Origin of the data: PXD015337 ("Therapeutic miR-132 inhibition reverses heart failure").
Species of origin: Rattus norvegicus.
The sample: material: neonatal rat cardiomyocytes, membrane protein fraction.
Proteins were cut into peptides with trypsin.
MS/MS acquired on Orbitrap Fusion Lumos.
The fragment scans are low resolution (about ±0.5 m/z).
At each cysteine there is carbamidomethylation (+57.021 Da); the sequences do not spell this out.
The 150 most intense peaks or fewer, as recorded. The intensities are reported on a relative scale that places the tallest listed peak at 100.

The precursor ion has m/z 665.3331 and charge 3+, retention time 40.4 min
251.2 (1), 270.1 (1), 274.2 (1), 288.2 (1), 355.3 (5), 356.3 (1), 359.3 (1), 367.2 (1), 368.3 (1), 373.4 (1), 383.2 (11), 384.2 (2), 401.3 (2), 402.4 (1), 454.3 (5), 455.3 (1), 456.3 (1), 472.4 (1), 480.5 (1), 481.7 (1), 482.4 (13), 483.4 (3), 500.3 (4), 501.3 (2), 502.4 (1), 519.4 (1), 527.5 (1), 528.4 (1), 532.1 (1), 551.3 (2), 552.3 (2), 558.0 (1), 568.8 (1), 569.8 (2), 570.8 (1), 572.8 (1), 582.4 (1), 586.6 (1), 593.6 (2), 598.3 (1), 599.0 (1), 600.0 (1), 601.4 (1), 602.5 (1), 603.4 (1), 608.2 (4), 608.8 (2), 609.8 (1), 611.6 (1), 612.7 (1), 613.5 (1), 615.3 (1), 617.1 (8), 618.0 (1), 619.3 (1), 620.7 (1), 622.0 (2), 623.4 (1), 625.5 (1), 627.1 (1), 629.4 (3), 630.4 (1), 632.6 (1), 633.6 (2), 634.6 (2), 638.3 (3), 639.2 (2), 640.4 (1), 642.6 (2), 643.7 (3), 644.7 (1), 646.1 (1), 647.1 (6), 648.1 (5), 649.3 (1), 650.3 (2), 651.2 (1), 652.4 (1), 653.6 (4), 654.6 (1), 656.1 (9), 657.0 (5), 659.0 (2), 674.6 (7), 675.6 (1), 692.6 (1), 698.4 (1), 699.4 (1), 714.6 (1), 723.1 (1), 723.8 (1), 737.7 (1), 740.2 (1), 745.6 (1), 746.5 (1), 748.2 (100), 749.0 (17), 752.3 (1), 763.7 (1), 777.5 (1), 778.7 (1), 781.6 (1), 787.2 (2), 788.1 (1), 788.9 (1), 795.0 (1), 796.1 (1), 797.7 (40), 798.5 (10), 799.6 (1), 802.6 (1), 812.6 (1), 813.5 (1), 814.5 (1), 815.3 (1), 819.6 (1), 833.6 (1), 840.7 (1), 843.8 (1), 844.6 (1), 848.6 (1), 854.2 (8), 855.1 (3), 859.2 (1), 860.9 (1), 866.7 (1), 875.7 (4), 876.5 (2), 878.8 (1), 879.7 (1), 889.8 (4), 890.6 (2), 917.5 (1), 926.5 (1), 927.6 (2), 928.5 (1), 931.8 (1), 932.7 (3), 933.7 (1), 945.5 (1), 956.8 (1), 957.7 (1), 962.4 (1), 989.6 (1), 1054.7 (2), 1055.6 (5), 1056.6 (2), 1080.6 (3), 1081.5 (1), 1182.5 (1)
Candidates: {"ESALVFDPQSSSISNKER": "confident, 99%"}
Modifications: none
Elemental formula: C84H136N24O32
Intensity explained: 49%
Backbone bonds with an ion: 6 of 17
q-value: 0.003
Source protein: Aminopeptidase N (Anpep, P15684)
Measured neutral mass: 1992.977 Da
Peak identities: 383.2 = b4-H2O, 384.2 = b4-H2O 13C, 482.4 = b5-H2O, 483.4 = b5-H2O 13C, 500.3 = b5, 501.3 = b5 13C, 569.8 = y15^3+, 617.1 = y11^2+, 629.4 = b6-H2O, 630.4 = b6-H2O 13C, 674.6 = y12^2+, 748.2 = y13^2+, 797.7 = y14^2+, 854.2 = y15^2+, 889.8 = y16^2+